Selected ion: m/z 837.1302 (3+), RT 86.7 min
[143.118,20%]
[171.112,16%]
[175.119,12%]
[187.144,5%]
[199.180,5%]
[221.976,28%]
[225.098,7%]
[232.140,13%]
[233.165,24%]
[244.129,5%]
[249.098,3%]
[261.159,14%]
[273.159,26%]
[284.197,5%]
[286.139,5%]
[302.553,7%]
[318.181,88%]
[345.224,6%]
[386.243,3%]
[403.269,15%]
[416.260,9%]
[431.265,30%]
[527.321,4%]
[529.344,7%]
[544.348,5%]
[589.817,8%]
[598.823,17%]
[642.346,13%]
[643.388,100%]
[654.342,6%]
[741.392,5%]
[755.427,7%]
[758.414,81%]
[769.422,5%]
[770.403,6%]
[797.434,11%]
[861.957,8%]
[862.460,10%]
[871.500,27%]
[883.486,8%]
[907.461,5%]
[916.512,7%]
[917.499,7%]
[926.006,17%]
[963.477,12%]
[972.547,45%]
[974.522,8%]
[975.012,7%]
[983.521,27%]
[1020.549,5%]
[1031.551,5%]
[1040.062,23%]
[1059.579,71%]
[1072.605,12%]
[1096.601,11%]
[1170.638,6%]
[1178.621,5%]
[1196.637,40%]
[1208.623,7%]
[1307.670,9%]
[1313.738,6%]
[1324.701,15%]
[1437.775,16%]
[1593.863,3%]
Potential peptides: {"GLFIIDKEGVIQHSTIN[+0.9840]NLAIGR": "98%"}
Modifications: deamidation on N17 | Elemental formula: C112H185N31O34 | Calculated monoisotopic mass: 2508.3700 Da | Precursor error: -0.5 ppm | Bond coverage: 20 of 22 | Taxon: Cajanus cajan
Identified fragments:
[143.118,20%] <a_2>
[171.112,16%] <b_2>
[175.119,12%] <y_1>
[187.144,5%] <none>
[199.180,5%] <none>
[221.976,28%] <none>
[225.098,7%] <int. HS>
[232.140,13%] <y_2>
[233.165,24%] <int. LF-CO>
[244.129,5%] <int. DK>
[249.098,3%] <none>
[261.159,14%] <int. LF>
[273.159,26%] <none>
[284.197,5%] <none>
[286.139,5%] <int. EGV>
[302.553,7%] <none>
[318.181,88%] <b_3>
[345.224,6%] <y_3>
[386.243,3%] <none>
[403.269,15%] <a_4>
[416.260,9%] <y_4>
[431.265,30%] <b_4>
[527.321,4%] <none>
[529.344,7%] <y_5>
[544.348,5%] <b_5>
[589.817,8%] <y_11-H2O++>
[598.823,17%] <y_11++>
[642.346,13%] <none>
[643.388,100%] <y_6>
[654.342,6%] <y_12-NH3++>
[741.392,5%] <y_7-NH3>
[755.427,7%] <none>
[758.414,81%] <y_7>
[769.422,5%] <b_14++>
[770.403,6%] <none>
[797.434,11%] <y_15++>
[861.957,8%] <y_16++>
[862.460,10%] <y_16++ M+1>
[871.500,27%] <y_8>
[883.486,8%] <none>
[907.461,5%] <none>
[916.512,7%] <b_8>
[917.499,7%] <y_17-NH3++>
[926.006,17%] <y_17++>
[963.477,12%] <none>
[972.547,45%] <y_9>
[974.522,8%] <y_18-H2O++>
[975.012,7%] <y_18-NH3++>
[983.521,27%] <y_18++>
[1020.549,5%] <none>
[1031.551,5%] <y_19-NH3++>
[1040.062,23%] <y_19++>
[1059.579,71%] <y_10>
[1072.605,12%] <b_10>
[1096.601,11%] <y_20++>
[1170.638,6%] <none>
[1178.621,5%] <y_11-H2O>
[1196.637,40%] <y_11>
[1208.623,7%] <none>
[1307.670,9%] <y_12-NH3>
[1313.738,6%] <b_12>
[1324.701,15%] <y_12>
[1437.775,16%] <y_13>
[1593.863,3%] <y_15>

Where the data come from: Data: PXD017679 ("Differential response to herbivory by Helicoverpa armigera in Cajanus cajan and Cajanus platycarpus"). Sample organism: Cajanus cajan. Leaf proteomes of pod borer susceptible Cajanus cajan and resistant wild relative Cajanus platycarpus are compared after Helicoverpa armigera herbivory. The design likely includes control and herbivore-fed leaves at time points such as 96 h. Recorded for this sample: material: leaf. Digestion protease: trypsin. Note that the instrument was Q Exactive HF.